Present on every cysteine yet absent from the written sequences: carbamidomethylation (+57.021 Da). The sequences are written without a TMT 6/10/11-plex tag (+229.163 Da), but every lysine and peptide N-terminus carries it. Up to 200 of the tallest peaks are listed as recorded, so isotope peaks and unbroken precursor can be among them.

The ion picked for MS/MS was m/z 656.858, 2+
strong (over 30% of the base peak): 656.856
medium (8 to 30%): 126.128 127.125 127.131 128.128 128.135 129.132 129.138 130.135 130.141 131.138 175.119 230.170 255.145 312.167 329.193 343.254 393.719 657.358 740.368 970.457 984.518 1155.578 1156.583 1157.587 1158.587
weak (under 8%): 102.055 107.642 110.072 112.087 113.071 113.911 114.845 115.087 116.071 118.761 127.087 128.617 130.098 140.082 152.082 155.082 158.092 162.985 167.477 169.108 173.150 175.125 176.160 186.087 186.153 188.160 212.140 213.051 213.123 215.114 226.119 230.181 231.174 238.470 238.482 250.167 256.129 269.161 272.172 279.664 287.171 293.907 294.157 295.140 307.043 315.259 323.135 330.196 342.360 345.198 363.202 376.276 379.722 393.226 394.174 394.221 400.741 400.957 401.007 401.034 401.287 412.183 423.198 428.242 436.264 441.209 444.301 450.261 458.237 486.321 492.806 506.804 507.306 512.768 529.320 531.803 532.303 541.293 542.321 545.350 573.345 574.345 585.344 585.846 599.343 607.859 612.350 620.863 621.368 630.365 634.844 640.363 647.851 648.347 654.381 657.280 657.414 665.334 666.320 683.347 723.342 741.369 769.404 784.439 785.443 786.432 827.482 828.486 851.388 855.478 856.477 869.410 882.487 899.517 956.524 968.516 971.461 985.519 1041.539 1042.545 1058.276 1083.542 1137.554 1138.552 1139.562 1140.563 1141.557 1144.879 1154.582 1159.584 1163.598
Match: LTEGPGAEGPR (firm, 99%)
Chemical formula: C53[13C]4H94N15[15N]O19; Matched intensity: 74%; Cleavages seen: 9 of 10; Observed mass: 1311.701 Da
Ion assignments:
E immonium: 102.06
R-NH3 immonium: 112.09
reporter ion: 126.13
GP-CO internal: 127.09
reporter ion: 127.13
reporter ion: 127.13
reporter ion: 128.13
reporter ion: 128.14
reporter ion: 129.13
reporter ion: 129.14
reporter ion: 130.14
reporter ion: 130.14
reporter ion: 131.14
GP internal: 155.08
y1-NH3: 158.09
y1: 175.12
PGA internal: 226.12
cleaved tag: 230.17
cleaved tag M+1: 231.17
y2-NH3: 255.15
y2: 272.17
y3-NH3: 312.17
a1: 315.26
y3: 329.19
y3 M+1: 330.20
b1: 343.25
PGAEG internal: 412.18
y4-NH3: 441.21
b2: 444.30
y4: 458.24
a3: 545.35
b3: 573.35
b3 M+1: 574.35
b4-H2O: 612.35
b4: 630.37
precursor-H2O++: 647.85
precursor++: 656.86
precursor++ M+1: 657.36
y7-H2O: 665.33
y7-NH3: 666.32
y7: 683.35
y8-NH3: 723.34
y8: 740.37
y8 M+1: 741.37
b6: 784.44
b6 M+1: 785.44
a7: 827.48
a7 M+1: 828.49
b7: 855.48
b7 M+1: 856.48
y9: 869.41
a8: 956.52
y10: 970.46
y10 M+1: 971.46
b8: 984.52
b8 M+1: 985.52
b9: 1041.54
b9 M+1: 1042.55

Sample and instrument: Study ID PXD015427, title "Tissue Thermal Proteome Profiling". The biological source of the sample is Rattus norvegicus. Peptides were produced with trypsin as the protease. Instrument = Q Exactive; fragmentation = HCD.